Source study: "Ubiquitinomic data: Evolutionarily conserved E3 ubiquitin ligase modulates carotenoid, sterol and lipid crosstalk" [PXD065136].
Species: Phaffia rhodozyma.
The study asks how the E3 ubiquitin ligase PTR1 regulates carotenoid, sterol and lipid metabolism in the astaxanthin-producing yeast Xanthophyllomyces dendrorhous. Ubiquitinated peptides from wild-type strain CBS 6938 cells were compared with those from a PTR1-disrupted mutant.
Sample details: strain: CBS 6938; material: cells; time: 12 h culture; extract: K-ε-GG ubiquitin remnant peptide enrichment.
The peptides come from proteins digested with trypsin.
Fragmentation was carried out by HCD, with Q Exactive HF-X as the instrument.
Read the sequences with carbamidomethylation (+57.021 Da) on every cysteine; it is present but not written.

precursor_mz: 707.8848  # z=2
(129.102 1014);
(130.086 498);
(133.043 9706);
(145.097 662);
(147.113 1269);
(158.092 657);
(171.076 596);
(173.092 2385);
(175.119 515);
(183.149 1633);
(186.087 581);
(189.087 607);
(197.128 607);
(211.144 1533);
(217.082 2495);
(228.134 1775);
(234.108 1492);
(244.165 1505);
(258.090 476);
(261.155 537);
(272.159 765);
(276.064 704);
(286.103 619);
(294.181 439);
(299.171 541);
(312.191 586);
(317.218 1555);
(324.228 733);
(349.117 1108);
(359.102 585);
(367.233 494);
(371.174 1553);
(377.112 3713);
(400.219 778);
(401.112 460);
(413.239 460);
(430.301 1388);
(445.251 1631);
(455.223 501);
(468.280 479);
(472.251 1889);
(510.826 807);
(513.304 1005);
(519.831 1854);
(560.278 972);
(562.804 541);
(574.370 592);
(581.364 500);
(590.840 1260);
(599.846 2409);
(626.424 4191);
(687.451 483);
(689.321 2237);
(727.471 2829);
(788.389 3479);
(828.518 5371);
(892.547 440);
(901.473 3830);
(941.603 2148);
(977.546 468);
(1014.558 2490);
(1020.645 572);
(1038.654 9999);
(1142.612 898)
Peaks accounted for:
* 1038.654 = y10
* 133.043 = C(cam) immonium
* 828.518 = y8
* 626.424 = y6
* 377.112 = b3
* 727.471 = y7
* 217.082 = b2
* 599.846 = y11²⁺
* 941.603 = y9
* 519.831 = y10²⁺
* 317.218 = y3
* 371.174 = int(CPL)
* 430.301 = y4
* 147.113 = y1
* 590.840 = y11-H2O²⁺
* 349.117 = a3
* 129.102 = y1-H2O
* 510.826 = y10-H2O²⁺
* 276.064 = int(DC)
* 197.128 = int(PV)
* 189.087 = a2
* 312.191 = int(PLT)
* 359.102 = b3-H2O
* 1020.645 = y10-H2O
* 130.086 = y1-NH3
* 367.233 = int(PVLG)
* 258.090 = int(CP)
* 413.239 = int(PLTT)
* 294.181 = int(PLT-H2O)
Candidates, best first: {"TDCPLTTPVLGLK": "99%"}
Modifications: only the fixed ones
Formula: C62H107N15O20S
Calculated mass: 1413.7538 Da
Mass error: +0.9 ppm
Intensity explained: 60%
Cleavages seen: 9 of 12
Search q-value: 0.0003
Residues whose order the peaks leave open: T1-D2, P8-V9, G11-L12
Likely interfering peptide: LPLLHIVGVPNNK, 2+, precursor 707.43. Ions: b2 211.144, y2 261.155, b3 324.228, y4 472.251, b5 574.370, b6 687.451, y9 977.546